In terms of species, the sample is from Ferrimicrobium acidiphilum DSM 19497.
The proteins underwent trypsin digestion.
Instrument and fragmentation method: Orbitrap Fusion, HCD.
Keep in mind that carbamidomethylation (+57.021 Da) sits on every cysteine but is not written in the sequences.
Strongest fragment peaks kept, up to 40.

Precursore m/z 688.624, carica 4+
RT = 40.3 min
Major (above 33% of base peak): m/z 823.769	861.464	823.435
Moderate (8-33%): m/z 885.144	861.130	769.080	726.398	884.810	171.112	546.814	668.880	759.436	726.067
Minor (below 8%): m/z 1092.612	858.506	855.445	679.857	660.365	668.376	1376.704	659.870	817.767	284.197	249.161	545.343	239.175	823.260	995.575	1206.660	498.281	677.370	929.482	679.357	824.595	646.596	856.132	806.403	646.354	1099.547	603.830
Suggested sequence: VAIYQ[+0.9840]GRPGGVLWFNPHVVDLTGVR (confidence 80%)
Observed mass: 2750.467 Da
Explained peaks: 545.343 = y5; 660.365 = y6; 759.436 = y7; 858.506 = y8; 995.575 = y9; 498.281 = y9++; 1092.612 = y10; 546.814 = y10++; 1206.660 = y11; 603.830 = y11++; 677.370 = y12++; 726.067 = y20+++; 769.080 = y21+++; 823.435 = y22+++; 861.130 = y23+++; 884.810 = y24+++; 171.112 = b2; 284.197 = b3; 726.398 = y20+++ iso1; 823.769 = y22+++ iso1; 861.464 = y23+++ iso1; 885.144 = y24+++ iso1